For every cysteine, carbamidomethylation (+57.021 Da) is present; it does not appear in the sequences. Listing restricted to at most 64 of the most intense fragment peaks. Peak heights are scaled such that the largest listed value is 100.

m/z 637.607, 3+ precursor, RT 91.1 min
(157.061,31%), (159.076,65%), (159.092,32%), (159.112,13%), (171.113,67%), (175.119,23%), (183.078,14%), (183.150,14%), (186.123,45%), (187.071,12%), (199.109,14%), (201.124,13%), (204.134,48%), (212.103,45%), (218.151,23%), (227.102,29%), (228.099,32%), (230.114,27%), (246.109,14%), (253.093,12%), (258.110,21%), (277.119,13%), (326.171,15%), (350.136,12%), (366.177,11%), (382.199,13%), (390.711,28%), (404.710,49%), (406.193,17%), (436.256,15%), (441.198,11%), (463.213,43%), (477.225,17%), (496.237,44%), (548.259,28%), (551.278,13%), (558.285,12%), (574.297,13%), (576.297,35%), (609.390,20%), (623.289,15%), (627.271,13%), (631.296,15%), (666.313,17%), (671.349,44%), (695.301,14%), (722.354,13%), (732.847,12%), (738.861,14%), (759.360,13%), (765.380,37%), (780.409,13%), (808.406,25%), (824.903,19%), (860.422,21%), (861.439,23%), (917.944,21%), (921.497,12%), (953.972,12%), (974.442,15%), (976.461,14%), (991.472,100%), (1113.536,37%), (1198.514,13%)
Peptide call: AVSDFEYEFQM(ox)AGMNR
Confidence: 90%
Formula: C82H119N21O28S2 | Calculated monoisotopic mass: 1909.7975 Da | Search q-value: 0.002 | Precursor neutral mass: 1909.799 Da
Peak assignments: 175.119 y1, 477.225 y4, 548.259 y5, 695.301 y6, 171.113 b2, 631.296 y6-CH4SO, 759.360 y7-CH4SO, 1198.514 b10-H2O

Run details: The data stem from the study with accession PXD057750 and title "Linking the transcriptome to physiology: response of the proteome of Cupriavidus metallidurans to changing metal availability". The biological source of the sample is Cupriavidus metallidurans CH34. Experimental condition: medium: Tris-buffered mineral salt medium with sodium gluconate. Digest: trypsin. The peptide ions were fragmented by HCD; the mass spectrometer was Orbitrap Exploris 480.